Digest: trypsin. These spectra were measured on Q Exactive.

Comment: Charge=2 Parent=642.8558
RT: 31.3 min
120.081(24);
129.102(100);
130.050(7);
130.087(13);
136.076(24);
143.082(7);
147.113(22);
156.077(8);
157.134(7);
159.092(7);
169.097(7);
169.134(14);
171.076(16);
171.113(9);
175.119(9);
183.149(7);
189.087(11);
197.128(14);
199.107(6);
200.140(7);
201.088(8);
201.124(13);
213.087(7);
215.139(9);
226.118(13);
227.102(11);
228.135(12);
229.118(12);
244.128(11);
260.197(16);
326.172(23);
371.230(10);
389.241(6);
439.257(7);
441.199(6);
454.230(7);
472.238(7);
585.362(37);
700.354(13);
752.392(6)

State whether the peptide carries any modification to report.
No, none.

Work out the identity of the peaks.
129.102 = y1-H2O; 585.362 = y5; 326.172 = int. IDP; 147.113 = y1; 260.197 = y2; 700.354 = b6; 226.118 = b2-H2O; 130.087 = y1-NH3; 244.128 = b2; 227.102 = b2-NH3; 371.230 = y3-H2O; 439.257 = int. PVEL; 472.238 = b4; 454.230 = b4-H2O; 389.241 = y3; 441.199 = int. DIDP

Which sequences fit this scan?
KDLDIDPVELK (99%)

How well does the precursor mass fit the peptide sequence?
Calculated m/z: 642.8559; error: -0.2 ppm.

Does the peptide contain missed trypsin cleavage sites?
Yes, 1; the enzyme did not cut after K1.

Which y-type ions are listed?
y1, y2, y3 and y5.